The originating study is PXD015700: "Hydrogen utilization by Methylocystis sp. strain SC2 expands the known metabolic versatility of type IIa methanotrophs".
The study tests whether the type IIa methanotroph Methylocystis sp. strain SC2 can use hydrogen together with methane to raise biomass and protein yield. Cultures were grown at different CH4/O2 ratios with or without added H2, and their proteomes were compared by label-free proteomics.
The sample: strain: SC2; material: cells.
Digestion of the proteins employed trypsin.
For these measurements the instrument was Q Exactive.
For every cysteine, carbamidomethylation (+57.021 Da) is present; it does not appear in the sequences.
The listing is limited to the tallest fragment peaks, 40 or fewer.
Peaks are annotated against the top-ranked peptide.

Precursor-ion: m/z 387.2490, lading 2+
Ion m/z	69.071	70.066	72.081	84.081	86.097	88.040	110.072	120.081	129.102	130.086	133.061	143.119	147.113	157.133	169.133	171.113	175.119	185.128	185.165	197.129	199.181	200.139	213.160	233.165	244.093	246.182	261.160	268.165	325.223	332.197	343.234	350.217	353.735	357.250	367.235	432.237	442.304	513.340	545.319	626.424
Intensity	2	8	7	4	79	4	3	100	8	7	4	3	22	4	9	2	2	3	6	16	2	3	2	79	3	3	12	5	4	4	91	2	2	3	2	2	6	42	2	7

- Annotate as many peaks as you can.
  147.113 is y1; 246.182 is y2; 343.234 is y3; 442.304 is y4; 513.340 is y5; 626.424 is y6; 261.160 is b2; 332.197 is b3; 129.102 is y1-H2O; 130.086 is y1-NH3; 325.223 is y3-H2O; 233.165 is a2; 143.119 is internal AV-CO; 157.133 is internal IA-CO; 169.133 is internal VP-CO; 171.113 is internal AV; 185.128 is internal IA; 197.129 is internal VP; 268.165 is internal AVP; 367.235 is internal AVPV; 70.066 is immonium P; 72.081 is immonium V; 84.081 is immonium K-NH3; 86.097 is immonium L/I; 120.081 is immonium F

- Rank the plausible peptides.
  FIAVPVK
Conf.: almost certain
Runners-up: none

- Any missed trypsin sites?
  Zero.